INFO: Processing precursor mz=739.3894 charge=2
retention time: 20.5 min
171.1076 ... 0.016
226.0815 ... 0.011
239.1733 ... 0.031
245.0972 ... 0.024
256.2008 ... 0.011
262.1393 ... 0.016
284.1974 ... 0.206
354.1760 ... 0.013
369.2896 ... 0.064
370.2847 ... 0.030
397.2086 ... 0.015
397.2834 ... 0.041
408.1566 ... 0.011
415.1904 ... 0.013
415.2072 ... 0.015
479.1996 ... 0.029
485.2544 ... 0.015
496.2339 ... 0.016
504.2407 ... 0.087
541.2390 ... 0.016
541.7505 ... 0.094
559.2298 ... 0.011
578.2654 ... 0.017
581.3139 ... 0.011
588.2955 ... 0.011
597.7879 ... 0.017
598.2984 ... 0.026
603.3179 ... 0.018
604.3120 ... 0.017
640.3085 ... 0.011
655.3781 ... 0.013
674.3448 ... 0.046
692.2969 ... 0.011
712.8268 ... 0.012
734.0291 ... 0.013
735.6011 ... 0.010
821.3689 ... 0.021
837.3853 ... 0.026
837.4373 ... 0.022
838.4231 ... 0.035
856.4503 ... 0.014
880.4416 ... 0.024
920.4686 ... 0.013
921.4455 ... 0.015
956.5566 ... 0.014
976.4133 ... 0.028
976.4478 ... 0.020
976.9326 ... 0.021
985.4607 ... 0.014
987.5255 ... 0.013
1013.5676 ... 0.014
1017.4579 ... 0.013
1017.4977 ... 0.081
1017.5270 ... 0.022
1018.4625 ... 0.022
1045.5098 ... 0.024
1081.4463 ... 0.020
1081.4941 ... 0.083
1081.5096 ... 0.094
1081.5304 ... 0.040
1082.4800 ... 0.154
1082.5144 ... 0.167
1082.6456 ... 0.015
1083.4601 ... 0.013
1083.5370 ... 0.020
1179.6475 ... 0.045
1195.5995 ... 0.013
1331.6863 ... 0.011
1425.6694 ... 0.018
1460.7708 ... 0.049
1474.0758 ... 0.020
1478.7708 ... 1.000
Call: LGLLPM(+15.99)YAVNQDK
Probability correct: 99%
Mods: oxidation on M6 | Mass error: -0.3 ppm | Intensity explained: 19% | Cleavages seen: 7 of 12 | Residues the ladder does not order: L1-L3, P5-Y7, N10-Q11
Explained peaks: a3 (256.2008) | y2 (262.1393) | b3 (284.1974) | b4 (397.2834) | y4 (504.2407) | y10++ (597.7879) | y5 (603.3179) | y6 (674.3448) | y9-CH4SO (1017.4977) | y9 (1081.4941) | b12 (1331.6863)

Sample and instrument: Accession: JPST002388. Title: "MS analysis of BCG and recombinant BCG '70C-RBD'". Digestion was done with trypsin. Instrument of acquisition: TripleTOF 5600.